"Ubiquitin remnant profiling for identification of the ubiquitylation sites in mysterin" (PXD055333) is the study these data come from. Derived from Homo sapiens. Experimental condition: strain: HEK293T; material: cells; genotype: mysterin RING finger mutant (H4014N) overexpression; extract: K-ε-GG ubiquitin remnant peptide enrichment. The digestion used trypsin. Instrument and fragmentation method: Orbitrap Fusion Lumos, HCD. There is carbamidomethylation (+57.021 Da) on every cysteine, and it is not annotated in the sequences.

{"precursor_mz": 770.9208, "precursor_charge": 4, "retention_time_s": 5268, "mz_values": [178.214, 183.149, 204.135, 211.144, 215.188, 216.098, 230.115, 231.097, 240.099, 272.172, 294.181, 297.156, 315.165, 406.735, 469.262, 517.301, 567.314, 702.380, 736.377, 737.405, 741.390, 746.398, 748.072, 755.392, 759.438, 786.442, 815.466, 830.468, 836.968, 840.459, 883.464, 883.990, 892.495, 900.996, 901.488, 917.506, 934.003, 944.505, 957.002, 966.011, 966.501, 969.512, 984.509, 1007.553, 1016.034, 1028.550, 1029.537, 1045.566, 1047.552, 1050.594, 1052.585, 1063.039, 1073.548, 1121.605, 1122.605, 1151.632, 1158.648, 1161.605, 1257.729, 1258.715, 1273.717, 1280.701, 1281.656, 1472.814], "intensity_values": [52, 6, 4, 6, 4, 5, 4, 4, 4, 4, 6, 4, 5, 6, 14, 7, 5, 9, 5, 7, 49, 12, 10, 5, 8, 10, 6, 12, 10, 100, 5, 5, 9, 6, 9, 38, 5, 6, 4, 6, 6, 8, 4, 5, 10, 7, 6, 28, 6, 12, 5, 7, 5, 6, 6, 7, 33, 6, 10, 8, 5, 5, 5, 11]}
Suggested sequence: VALRGEDVPLTEQTVSQVLQSAK[GG]EQIK, probability 95%
PTMs: a diglycine remnant of ubiquitin on K23 | Formula: C132H226N38O46 | Calculated mass: 3079.6513 Da | Bonds covered: 16 of 26 | From protein: Coatomer subunit zeta-1 (COPZ1, P61923) | Species: Homo sapiens | Neutral mass: 3079.654 Da | Stretches of unproven order: V1-D7, S16-Q17, E24-K27
Peak identities:
183.149 int. PL-CO
211.144 int. PL
216.098 int. SQ
230.115 int. QT
231.097 int. TE
297.156 int. VSQ-H2O
315.165 int. VSQ
406.735 y6-H2O++
469.262 b9++
517.301 y4+
567.314 b11-H2O++
741.390 b7+
746.398 b14-H2O++
755.392 b14++
759.438 y5+
786.442 y13++
830.468 y6+
836.968 y14++
840.459 b8+
892.495 y15-NH3++
900.996 y15++
917.506 y7+
957.002 y16-NH3++
1016.034 y17++
1028.550 y8-NH3+
1045.566 y8+
1050.594 b10+
1151.632 b11+
1158.648 y9+
1161.605 b22++
1257.729 y10+
1280.701 b12+
1472.814 y12+